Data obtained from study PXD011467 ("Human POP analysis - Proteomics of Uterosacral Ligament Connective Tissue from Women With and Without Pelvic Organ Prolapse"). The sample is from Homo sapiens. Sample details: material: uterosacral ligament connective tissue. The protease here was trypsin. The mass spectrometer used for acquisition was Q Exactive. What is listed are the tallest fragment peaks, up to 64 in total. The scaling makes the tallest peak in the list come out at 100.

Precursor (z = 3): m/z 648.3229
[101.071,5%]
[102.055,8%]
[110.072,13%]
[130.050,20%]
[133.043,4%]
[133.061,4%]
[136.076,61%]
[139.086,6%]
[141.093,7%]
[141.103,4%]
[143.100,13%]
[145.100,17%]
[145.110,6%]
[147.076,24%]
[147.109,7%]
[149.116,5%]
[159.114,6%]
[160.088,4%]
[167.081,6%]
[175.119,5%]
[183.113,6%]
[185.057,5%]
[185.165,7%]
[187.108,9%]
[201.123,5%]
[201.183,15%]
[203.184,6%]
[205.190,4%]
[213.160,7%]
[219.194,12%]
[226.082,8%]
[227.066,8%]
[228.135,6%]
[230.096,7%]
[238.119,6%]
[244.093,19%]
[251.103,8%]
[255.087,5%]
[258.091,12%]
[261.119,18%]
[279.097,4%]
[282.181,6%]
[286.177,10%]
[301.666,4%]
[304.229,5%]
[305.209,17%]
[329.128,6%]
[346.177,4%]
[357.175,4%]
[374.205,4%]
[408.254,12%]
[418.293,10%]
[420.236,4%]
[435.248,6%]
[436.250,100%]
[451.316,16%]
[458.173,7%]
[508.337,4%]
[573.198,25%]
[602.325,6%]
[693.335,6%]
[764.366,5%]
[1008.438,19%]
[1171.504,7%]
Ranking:
1. [iTRAQ8plex]-MPC[Carbamidomethyl]AEDYLSVVLNQ: 99%
Elemental formula: C77[13C]7H135N20[15N]O27S2
Mass error: -0.7 ppm
Bonds covered: 8 of 13
Species: Homo sapiens
Neutral mass: 1941.947 Da
Cleavage: one end was not made by the enzyme
Residues whose order the peaks leave open: P2-C3, E5-D6, L8-V11
What each peak is:
[101.071,5%] <imm(Q)>
[102.055,8%] <imm(E)>
[110.072,13%] <unassigned>
[130.050,20%] <y1-NH3>
[133.043,4%] <imm(C(cam))>
[133.061,4%] <unassigned>
[136.076,61%] <imm(Y)>
[139.086,6%] <unassigned>
[141.093,7%] <unassigned>
[141.103,4%] <unassigned>
[143.100,13%] <unassigned>
[145.100,17%] <unassigned>
[145.110,6%] <unassigned>
[147.076,24%] <y1>
[147.109,7%] <unassigned>
[149.116,5%] <unassigned>
[159.114,6%] <internal SV-CO>
[160.088,4%] <unassigned>
[167.081,6%] <unassigned>
[175.119,5%] <unassigned>
[183.113,6%] <internal LS-H2O>
[185.057,5%] <unassigned>
[185.165,7%] <internal VL-CO>
[187.108,9%] <internal SV>
[201.123,5%] <internal LS>
[201.183,15%] <unassigned>
[203.184,6%] <unassigned>
[205.190,4%] <unassigned>
[213.160,7%] <internal VL>
[219.194,12%] <unassigned>
[226.082,8%] <unassigned>
[227.066,8%] <unassigned>
[228.135,6%] <internal LN>
[230.096,7%] <internal PC[Carbamidomethyl]-CO>
[238.119,6%] <unassigned>
[244.093,19%] <y2-NH3>
[251.103,8%] <internal DY-CO>
[255.087,5%] <unassigned>
[258.091,12%] <internal PC[Carbamidomethyl]>
[261.119,18%] <y2>
[279.097,4%] <internal DY>
[282.181,6%] <unassigned>
[286.177,10%] <internal SVV>
[301.666,4%] <unassigned>
[304.229,5%] <unassigned>
[305.209,17%] <unassigned>
[329.128,6%] <internal PC[Carbamidomethyl]A>
[346.177,4%] <unassigned>
[357.175,4%] <y3-NH3>
[374.205,4%] <y3>
[408.254,12%] <a1>
[418.293,10%] <unassigned>
[420.236,4%] <unassigned>
[435.248,6%] <unassigned>
[436.250,100%] <b1>
[451.316,16%] <unassigned>
[458.173,7%] <internal PC[Carbamidomethyl]AE>
[508.337,4%] <unassigned>
[573.198,25%] <internal PC[Carbamidomethyl]AED>
[602.325,6%] <unassigned>
[693.335,6%] <b3>
[764.366,5%] <b4>
[1008.438,19%] <b6>
[1171.504,7%] <b7>